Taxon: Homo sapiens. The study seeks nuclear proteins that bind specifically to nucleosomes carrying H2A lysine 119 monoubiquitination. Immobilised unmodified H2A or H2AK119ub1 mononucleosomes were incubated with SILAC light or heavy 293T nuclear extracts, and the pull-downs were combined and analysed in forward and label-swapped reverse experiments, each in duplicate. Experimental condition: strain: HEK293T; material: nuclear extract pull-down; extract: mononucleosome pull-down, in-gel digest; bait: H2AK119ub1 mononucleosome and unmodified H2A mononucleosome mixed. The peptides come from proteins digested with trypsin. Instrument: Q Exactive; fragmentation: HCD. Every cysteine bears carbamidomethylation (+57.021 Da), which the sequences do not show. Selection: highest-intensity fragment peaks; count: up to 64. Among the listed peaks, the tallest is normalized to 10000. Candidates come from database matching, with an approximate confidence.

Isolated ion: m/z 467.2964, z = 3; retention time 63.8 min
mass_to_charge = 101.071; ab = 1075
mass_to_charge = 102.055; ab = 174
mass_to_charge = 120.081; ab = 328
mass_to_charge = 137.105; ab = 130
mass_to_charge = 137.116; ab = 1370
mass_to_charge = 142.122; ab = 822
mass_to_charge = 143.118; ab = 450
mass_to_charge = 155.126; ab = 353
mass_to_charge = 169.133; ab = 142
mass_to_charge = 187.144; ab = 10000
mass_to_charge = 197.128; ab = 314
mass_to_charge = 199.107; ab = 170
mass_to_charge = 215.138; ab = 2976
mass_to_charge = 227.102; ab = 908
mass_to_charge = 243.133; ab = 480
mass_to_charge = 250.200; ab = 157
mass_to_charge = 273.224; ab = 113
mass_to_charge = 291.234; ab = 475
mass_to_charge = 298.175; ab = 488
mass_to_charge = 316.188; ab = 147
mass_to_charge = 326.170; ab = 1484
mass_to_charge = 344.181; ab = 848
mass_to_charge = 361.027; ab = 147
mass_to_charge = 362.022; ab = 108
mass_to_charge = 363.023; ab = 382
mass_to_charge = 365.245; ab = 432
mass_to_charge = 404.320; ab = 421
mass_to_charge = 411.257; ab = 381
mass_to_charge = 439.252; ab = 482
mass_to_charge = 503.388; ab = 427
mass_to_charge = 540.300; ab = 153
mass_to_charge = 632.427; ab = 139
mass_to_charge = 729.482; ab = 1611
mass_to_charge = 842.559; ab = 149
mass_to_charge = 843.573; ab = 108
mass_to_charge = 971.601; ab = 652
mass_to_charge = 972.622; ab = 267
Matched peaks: y1 +K(+8) (155.13), y2 +K(+8) (291.23), y3 +L (404.32), y4 +V (503.39), y5 +E (632.43), y6 +P (729.48), y6 2+ (365.25), y7 +I (842.56), y8 +E (971.60), b2 +TI (215.14), b3 +T (316.19), y1-H2O (137.12), y2-H2O (273.22), b2-H2O (197.13), b3-H2O (298.18), b4-H2O (411.26), b5-H2O (540.30), a2 (187.14), PE-CO internal (199.11), PE internal (227.10), IE internal (243.13), LK(+8) internal (250.20), PEV internal (326.17), TIE internal (344.18), IPEV internal (439.25), E immonium (102.06)
Proposed peptide: TITIEIPEVLK(+8)K(+8)
Conf.: 99%
PTMs: a heavy SILAC label on K11 and a heavy SILAC label on K12
Theoretical neutral mass: 1398.8669 Da
Backbone bonds with an ion: 10 of 11
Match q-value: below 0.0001
Protein: MSL complex subunit 3 (MSL3, Q8N5Y2)
Protein positions: 171-182
Protein's organism: Homo sapiens
Precursor neutral mass: 1398.867 Da
Residues the ladder does not order: T1-I2